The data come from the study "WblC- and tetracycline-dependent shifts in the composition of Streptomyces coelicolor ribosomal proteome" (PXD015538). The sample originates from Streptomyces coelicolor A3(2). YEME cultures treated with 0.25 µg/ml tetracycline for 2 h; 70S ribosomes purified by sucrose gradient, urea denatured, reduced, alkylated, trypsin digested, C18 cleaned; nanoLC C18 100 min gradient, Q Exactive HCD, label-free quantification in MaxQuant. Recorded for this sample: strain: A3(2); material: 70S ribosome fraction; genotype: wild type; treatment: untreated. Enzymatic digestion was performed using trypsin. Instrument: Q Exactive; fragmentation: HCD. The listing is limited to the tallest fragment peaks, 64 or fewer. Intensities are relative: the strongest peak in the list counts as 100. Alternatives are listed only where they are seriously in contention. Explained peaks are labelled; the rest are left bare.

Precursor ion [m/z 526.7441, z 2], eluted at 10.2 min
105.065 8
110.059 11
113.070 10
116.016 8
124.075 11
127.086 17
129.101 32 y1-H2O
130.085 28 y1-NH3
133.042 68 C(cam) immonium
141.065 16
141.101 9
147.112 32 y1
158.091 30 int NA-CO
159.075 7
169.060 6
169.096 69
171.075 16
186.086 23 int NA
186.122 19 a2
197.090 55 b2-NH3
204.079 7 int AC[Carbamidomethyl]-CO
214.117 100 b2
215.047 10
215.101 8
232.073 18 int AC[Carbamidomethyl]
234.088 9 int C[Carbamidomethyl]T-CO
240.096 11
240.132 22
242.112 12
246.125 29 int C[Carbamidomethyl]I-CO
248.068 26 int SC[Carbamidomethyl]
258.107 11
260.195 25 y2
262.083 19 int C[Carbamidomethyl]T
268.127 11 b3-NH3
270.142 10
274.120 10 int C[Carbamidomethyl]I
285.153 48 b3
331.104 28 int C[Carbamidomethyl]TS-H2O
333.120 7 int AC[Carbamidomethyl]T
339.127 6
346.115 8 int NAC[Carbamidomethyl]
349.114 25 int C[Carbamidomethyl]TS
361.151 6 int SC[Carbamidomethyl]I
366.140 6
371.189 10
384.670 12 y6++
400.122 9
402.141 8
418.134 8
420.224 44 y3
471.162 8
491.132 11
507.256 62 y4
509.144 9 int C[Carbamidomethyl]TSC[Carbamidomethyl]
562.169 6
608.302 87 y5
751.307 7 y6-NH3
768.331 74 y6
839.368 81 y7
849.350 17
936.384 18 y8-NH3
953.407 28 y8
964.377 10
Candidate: VNAC[Carbamidomethyl]TSC[Carbamidomethyl]IK
ID confidence: 99%
PTMs: carbamidomethylation on C4 and carbamidomethylation on C7 | Chemical formula: C41H73N13O15S2 | Intensity explained: 75% | Cleavages seen: 8 of 8 | Protein: Large ribosomal subunit protein bL28A (rpmB1, Q9ZBR5) | Location: 47-55 | Order not shown by the fragments: none